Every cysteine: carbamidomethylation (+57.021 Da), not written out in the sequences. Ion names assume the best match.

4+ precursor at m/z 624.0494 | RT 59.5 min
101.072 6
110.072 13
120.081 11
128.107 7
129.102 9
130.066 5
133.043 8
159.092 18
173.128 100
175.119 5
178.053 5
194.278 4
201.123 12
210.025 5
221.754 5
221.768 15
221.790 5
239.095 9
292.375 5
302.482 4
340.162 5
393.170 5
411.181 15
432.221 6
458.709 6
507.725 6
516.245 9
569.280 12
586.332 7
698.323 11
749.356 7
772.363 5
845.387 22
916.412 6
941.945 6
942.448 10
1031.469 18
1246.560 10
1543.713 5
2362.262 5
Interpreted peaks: 175.12 = y1 +R | 432.22 = y3 +QE | 569.28 = y4 +H | 698.32 = y5 +E | 845.39 = y6 +F | 1031.47 = y7 +W | 516.25 = y7++ | 1246.56 = y9 +SQ | 1543.71 = y12 +PSL | 772.36 = y12++ | 941.95 = y15++ +PQN | 201.12 = b2 +SI | 507.73 = y7-NH3++ | 173.13 = a2 | 340.16 = int. PQN | 411.18 = int. CIH | 101.07 = imm. Q | 110.07 = imm. H | 120.08 = imm. F | 133.04 = imm. C(cam) | 159.09 = imm. W | 942.45 = y15++ iso1
Putative IDs:
1. SICIHPQNPSLSQWFEHQER (confident, 99%)
Mods: only the fixed ones
Formula: C109H161N33O33S
Calculated mass: 2492.1655 Da
Intensity explained: 73%
Cleavages seen: 10 of 19
Protein match: C-C motif chemokine 27 (CCL27, Q9Y4X3)
Residues: 75-94
Observed mass: 2492.168 Da
Stretches of unproven order: S1-I2, C3-H5, P6-N8, P9-L11, S12-Q13, Q18-E19

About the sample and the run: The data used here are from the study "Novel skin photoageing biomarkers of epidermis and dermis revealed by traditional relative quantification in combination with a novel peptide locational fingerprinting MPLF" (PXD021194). Sample species: Homo sapiens. Proteins were digested with trypsin. The mass spectrometer was Q Exactive.